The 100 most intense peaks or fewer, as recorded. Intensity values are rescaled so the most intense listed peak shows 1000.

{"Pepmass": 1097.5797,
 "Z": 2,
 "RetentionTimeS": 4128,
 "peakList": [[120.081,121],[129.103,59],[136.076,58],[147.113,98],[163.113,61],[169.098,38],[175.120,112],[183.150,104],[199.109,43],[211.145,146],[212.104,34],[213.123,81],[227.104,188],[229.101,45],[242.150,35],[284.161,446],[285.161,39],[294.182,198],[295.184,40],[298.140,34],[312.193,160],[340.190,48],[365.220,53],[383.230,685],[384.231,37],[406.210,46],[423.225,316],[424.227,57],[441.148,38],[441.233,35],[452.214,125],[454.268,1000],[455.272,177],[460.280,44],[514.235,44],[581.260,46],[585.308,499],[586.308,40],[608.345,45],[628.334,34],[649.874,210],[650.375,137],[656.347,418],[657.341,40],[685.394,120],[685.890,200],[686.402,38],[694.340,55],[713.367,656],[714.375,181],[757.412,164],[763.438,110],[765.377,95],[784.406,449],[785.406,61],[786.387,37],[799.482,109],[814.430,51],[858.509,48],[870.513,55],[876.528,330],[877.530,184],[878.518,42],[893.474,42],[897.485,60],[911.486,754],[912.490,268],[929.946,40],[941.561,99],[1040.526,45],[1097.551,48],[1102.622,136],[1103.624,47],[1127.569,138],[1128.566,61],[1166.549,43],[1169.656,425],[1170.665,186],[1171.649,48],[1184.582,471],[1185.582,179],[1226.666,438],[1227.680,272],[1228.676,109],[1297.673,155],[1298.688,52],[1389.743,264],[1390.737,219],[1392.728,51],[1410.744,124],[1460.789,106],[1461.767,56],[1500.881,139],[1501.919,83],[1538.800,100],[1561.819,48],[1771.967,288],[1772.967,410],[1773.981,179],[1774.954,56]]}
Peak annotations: 147.11 y1 +K; 460.28 y4 +ELA; 757.41 y7 +PAE; 814.43 y8 +G; 911.49 y9 +P; 1040.53 y10 +E; 1127.57 y11 +S; 1184.58 y12 +G; 1297.67 y13 +I; 1410.74 y14 +L; 1538.80 y16 +GA; 213.12 b2 +[Acetyl]-AV; 284.16 b3 +A; 383.23 b4 +V; 454.27 b5 +A; 585.31 b6 +M; 656.35 b7 +A; 713.37 b8 +G; 784.41 b9 +A; 897.49 b10 +L; 129.10 y1-H2O; 893.47 y9-H2O; 1392.73 y14-H2O; 365.22 b4-H2O; 169.10 internal PA; 199.11 internal EP-CO; 227.10 internal EP; 242.15 internal AVA; 298.14 internal PAE; 452.21 internal PGPAE; 581.26 internal PGPAEE; 285.16 b3 13C; 384.23 b4 13C; 455.27 b5 13C; 586.31 b6 13C; 714.38 b8 13C; 785.41 b9 13C; 912.49 y9 13C; 1128.57 y11 13C; 1185.58 y12 13C
Suggested sequence: [Acetyl]-AVAVAMAGALIGSEPGPAEELAK
Reliability: 0.99
Modified residues: acetylation on the N-terminus
Monoisotopic mass: 2193.1351 Da
Error: +4.4 ppm
Explained intensity: 53%
Protein match: ATP-dependent RNA helicase DHX8 (DHX8, Q14562)
Residues: 2-24

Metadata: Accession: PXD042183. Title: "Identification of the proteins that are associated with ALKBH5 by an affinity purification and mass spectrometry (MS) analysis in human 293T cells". Sample: Homo sapiens. Conditions of this sample: strain: HEK293T; material: nuclear extract; genotype: overexpression of HA-tagged ALKBH5; treatment: anti-HA affinity purification (bait HA-ALKBH5); medium: DMEM with 10% fetal bovine serum; extract: anti-HA immunoprecipitate, in-gel. Cleavage enzyme: trypsin. The mass spectrometer used was Q Exactive, with HCD as the fragmentation method.